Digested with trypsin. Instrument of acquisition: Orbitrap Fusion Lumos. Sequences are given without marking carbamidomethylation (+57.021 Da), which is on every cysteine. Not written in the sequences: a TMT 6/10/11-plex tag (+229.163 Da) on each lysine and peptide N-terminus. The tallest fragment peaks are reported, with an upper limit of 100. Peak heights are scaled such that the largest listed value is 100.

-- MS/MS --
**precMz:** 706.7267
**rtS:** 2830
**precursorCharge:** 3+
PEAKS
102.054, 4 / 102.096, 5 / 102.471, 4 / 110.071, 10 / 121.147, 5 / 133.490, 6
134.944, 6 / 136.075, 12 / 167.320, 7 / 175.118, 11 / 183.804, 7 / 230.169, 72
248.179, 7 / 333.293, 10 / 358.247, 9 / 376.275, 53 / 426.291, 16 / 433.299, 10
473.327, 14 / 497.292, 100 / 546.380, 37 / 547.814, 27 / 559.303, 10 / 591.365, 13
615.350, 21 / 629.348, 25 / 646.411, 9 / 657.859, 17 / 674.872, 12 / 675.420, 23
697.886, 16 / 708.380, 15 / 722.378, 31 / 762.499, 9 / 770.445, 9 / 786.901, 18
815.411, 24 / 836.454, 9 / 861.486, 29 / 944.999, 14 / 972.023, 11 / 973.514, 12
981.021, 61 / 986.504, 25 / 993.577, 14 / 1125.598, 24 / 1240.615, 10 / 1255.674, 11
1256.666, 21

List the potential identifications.
KQYDTYGEEGLK, 99%

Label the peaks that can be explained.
{"y1": 376.28, "y3": 546.38, "y4": 675.42, "y6": 861.49, "y8": 1125.60, "y9": 1240.62, "b2++": 358.25, "b4": 993.58, "b4++": 497.29, "b5++": 547.81, "b6++": 629.35, "b7++": 657.86, "b8++": 722.38, "b9++": 786.90, "b10++": 815.41, "Imm-E": 102.05, "Imm-Y": 136.08, "intact tag": 230.17}

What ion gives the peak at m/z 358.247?
The peak at m/z 358.247 comes from b2++, that is, the first 2 residues (KQ), charge 2+.

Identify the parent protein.
DnaJ homolog subfamily B member 11 (DNAJB11, A0ABI7Z6K5), residues 84 to 95.